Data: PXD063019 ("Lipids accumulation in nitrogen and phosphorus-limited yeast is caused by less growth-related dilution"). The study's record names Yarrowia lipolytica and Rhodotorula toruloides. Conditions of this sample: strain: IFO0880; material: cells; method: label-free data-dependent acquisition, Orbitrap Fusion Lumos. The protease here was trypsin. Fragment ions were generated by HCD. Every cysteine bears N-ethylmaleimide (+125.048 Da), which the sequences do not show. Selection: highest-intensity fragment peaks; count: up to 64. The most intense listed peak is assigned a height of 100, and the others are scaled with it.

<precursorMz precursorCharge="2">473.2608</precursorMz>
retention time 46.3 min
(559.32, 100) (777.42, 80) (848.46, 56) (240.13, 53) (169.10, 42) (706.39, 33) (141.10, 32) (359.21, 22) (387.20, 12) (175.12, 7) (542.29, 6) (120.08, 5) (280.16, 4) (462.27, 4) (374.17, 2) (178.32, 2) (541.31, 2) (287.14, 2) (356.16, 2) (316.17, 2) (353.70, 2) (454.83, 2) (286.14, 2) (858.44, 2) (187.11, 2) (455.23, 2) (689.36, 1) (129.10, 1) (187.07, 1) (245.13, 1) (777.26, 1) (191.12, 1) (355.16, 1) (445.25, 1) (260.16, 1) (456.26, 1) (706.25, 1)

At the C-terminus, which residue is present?
Arginine, i.e. R.

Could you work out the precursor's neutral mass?
944.507 Da, the result of (m/z minus 1.00728) times 2.

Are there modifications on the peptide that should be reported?
Negative.

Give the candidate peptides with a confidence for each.
* PAAFPSSLR 0.99

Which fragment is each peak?
175.12 y1, 462.27 y4, 559.32 y5, 280.16 y5^2, 706.39 y6, 353.70 y6^2, 777.42 y7, 848.46 y8, 169.10 b2, 240.13 b3, 387.20 b4, 541.31 y5-H2O, 542.29 y5-NH3, 689.36 y6-NH3, 141.10 a2, 359.21 a4, 245.13 internal-FP, 316.17 internal-AFP, 120.08 imm F

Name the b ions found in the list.
b2, b3 and b4.

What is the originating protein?
DNA-directed RNA polymerase subunit (RHTO0S_27e01266g, A0A061BHS0, Rhodotorula toruloides), residues 55 to 63 (shared; other genes: 3).